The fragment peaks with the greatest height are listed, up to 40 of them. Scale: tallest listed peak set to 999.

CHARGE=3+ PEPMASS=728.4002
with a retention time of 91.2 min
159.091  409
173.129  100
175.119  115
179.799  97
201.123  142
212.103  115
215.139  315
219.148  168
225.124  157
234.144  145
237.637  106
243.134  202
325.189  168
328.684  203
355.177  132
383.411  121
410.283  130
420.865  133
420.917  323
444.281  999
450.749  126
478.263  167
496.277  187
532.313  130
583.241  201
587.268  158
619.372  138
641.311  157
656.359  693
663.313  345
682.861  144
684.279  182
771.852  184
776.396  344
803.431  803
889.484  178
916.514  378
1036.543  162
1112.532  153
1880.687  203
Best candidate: ELGLTLPAWTNAIFPDPLSK - 90%
Precursor mass error: +5.2 ppm
Backbone bonds with an ion: 6 of 19
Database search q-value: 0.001
Order not fixed by the main ion series: E1-L2, G3-A12, P15-D16, P17-L18, S19-K20
Assignments: {"W immonium": 159.091, "internal LS-CO": 173.129, "internal LS": 201.123, "a2": 215.139, "b2-H2O": 225.124, "y2": 234.144, "b2": 243.134, "y6^2+": 328.684, "internal PAW": 355.177, "y4": 444.281, "b5-H2O": 496.277, "y6": 656.359, "y7": 803.431, "y8": 916.514}

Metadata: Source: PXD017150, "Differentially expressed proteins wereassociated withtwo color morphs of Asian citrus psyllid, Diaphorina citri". Taxonomy: Diaphorina citri. Digestion: trypsin. The instrument used was Q Exactive.